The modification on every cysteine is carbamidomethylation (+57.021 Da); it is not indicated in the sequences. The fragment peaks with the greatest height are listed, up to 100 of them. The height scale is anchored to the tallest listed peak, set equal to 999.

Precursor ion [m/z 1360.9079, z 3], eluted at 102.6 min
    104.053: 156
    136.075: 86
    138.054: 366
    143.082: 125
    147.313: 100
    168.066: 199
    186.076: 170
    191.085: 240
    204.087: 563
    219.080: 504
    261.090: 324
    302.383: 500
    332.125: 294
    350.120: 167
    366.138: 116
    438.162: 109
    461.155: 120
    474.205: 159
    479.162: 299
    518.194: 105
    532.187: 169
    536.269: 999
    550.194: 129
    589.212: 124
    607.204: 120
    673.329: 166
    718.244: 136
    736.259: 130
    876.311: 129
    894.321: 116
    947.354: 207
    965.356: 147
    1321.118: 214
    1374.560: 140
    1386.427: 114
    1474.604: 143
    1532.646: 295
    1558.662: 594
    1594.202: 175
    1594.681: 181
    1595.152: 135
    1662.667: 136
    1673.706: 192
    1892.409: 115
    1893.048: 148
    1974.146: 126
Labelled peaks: y4 536.269; y5 +H 673.329; y11 1374.560; y13 +SA 1532.646; y25++ 1474.604; y27++ +PA 1558.662; y28++ +A 1594.202; b2 +SM 219.080; b3 +M 350.120; b4 +E 479.162; b5 +A 550.194; b6 +G 607.204; b7 +E 736.259; b9 +SA 894.321; b10 +A 965.356; b4-H2O 461.155; b5-H2O 532.187; b6-H2O 589.212; b7-H2O 718.244; b9-H2O 876.311; b10-H2O 947.354; a2 191.085; int. AA 143.082; int. ME 261.090; int. MEA 332.125; imm(M) 104.053; imm(Y) 136.075; y28++ iso1 1594.681
Likeliest peptide: SMMEAGESAAPASILEDDNEEEIESADQEEEAHPEYK, 90%
Molecular formula: C167H254N42O73S2 | Explained intensity: 64% | Bonds covered: 13 of 36 | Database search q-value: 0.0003 | Observed mass: 4079.702 Da | Order taken from the database: S1-M2, S8-A9, P11-A12, S13-E24, S25-A26, D27-A32, P34-K37

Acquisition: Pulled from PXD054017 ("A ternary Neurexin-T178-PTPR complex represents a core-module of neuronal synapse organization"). The study covers Mus musculus and Rattus norvegicus. Sample details: material: brain membrane fraction; treatment: none (input membranes); method: Q Exactive HF-X, HCD top25. The proteins underwent trypsin digestion. The spectra were recorded with HCD fragmentation.